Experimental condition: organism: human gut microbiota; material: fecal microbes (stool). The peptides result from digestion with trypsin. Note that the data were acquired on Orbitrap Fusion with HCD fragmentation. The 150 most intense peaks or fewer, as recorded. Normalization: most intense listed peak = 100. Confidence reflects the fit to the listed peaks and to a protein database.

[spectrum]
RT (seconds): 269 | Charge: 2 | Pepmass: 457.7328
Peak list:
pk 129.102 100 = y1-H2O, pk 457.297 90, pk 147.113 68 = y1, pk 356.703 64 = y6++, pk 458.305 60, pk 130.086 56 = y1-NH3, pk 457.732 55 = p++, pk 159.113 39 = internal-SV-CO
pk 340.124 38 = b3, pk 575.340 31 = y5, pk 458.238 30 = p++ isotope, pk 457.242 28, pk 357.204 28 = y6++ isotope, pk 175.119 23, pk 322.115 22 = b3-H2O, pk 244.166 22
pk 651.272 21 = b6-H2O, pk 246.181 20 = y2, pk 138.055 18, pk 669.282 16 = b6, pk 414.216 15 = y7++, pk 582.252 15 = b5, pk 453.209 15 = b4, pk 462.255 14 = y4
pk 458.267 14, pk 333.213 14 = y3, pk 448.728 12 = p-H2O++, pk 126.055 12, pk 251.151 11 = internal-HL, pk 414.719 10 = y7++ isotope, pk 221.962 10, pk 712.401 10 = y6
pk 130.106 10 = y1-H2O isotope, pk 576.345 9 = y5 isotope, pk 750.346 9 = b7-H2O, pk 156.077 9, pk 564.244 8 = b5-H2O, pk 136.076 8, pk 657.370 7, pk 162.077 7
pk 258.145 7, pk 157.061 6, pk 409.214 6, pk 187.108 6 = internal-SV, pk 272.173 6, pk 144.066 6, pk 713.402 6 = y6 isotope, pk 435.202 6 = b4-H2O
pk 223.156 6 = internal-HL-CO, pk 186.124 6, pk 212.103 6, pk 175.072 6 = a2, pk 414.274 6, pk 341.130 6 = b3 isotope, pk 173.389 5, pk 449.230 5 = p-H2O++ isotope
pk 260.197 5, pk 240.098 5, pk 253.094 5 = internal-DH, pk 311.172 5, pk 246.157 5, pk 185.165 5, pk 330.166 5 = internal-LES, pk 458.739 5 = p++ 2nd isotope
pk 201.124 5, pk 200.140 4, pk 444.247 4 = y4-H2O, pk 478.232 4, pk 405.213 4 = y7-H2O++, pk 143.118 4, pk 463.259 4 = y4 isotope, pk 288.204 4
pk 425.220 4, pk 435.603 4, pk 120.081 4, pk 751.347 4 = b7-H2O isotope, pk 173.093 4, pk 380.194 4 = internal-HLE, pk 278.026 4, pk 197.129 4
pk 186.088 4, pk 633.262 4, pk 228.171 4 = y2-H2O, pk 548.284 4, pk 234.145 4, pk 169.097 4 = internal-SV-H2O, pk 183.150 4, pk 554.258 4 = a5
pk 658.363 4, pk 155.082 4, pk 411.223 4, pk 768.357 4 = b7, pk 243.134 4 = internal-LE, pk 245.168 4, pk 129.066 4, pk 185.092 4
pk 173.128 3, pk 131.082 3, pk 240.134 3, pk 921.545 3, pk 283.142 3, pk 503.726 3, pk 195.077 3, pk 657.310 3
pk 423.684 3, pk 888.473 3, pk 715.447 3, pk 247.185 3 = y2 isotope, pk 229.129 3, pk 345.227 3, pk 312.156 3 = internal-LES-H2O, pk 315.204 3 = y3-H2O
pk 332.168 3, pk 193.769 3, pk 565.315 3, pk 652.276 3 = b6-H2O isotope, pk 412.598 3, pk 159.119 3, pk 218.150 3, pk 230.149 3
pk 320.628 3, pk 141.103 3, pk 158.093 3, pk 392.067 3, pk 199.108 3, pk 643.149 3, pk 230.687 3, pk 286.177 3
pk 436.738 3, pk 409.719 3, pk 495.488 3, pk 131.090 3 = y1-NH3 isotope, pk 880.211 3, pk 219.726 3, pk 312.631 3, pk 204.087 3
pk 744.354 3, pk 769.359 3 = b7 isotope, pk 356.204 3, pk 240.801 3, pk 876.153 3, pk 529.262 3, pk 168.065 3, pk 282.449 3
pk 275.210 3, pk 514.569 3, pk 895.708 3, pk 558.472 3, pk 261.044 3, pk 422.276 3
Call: SDHLESVK 99%
PTMs: none
Calculated mass: 913.4505 Da
Error: +0.6 ppm
Matched intensity: 58%
Bonds covered: 7 of 7
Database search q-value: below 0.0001